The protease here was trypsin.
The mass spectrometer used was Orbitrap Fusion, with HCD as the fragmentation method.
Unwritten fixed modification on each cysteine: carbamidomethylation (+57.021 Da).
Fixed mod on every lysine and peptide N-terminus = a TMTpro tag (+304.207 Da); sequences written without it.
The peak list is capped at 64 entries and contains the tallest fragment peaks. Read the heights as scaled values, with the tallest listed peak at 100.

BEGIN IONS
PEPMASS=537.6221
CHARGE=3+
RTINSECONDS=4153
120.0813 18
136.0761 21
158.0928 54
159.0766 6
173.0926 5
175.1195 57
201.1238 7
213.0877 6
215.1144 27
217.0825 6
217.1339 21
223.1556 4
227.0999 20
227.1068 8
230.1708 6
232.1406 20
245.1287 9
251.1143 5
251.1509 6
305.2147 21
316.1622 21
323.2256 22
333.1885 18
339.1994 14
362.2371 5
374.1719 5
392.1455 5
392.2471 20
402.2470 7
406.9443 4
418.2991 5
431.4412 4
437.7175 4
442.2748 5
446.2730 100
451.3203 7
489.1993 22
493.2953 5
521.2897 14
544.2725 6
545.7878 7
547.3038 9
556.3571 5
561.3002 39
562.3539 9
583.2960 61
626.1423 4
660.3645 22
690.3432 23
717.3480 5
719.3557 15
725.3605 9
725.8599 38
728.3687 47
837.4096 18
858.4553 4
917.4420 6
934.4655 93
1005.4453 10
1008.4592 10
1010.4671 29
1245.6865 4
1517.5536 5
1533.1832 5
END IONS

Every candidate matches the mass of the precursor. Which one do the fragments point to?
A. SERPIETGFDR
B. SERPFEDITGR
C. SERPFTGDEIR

Answer: B
Matched fragment ions of the b and y series: 7 for A, 13 for B and 8 for C.

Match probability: 0.99
Assigned peaks: 120.0813 immonium F; 158.0928 y_1-NH3; 159.0766 int. TG; 175.1195 y_1; 215.1144 y_2-NH3; 217.1339 int. PF-CO; 232.1406 y_2; 245.1287 int. PF; 305.2147 whole tag; 316.1622 y_3-NH3; 333.1885 y_3; 339.1994 b_3^2; 374.1719 int. PFE; 392.1455 int. FED; 392.2471 b_1; 446.2730 y_4; 489.1993 int. PFED; 493.2953 a_2; 521.2897 b_2; 544.2725 y_5-NH3; 545.7878 y_9^2; 561.3002 y_5; 583.2960 b_7^2; 660.3645 b_3-NH3; 690.3432 y_6; 837.4096 y_7; 917.4420 y_8-NH3; 934.4655 y_8